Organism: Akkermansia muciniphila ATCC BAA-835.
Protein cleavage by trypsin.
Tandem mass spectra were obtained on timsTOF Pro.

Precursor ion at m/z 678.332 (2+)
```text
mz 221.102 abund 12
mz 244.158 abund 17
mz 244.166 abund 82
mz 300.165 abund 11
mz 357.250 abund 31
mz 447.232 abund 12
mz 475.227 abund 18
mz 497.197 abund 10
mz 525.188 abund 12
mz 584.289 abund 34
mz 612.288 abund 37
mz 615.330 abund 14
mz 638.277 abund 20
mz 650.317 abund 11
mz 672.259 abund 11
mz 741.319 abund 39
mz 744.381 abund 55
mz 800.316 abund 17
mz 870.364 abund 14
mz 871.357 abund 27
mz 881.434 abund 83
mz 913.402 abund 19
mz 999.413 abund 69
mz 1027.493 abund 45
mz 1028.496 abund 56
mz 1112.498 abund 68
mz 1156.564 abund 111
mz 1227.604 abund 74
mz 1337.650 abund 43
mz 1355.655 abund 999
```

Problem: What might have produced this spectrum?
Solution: GAAGAFHEEELPK
Confidence: 99%

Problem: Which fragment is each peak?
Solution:
| m/z | ion |
|---|---|
| 244.166 | y2 |
| 357.250 | y3 |
| 447.232 | a6 |
| 475.227 | b6 |
| 584.289 | a7 |
| 612.288 | b7 |
| 615.330 | y5 |
| 741.319 | b8 |
| 744.381 | y6 |
| 870.364 | b9 |
| 881.434 | y7 |
| 999.413 | b10 |
| 1028.496 | y8 |
| 1112.498 | b11 |
| 1156.564 | y10 |
| 1227.604 | y11 |
| 1355.655 | parent |

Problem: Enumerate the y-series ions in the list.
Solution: y2, y3, y5, y6, y7, y8, y10 and y11.

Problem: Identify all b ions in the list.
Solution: b6, b7, b8, b9, b10 and b11.

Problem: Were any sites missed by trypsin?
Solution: Zero.

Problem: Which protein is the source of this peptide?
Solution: MotA/TolQ/ExbB proton channel (Amuc_1238, B2URH8), residues 237 to 249.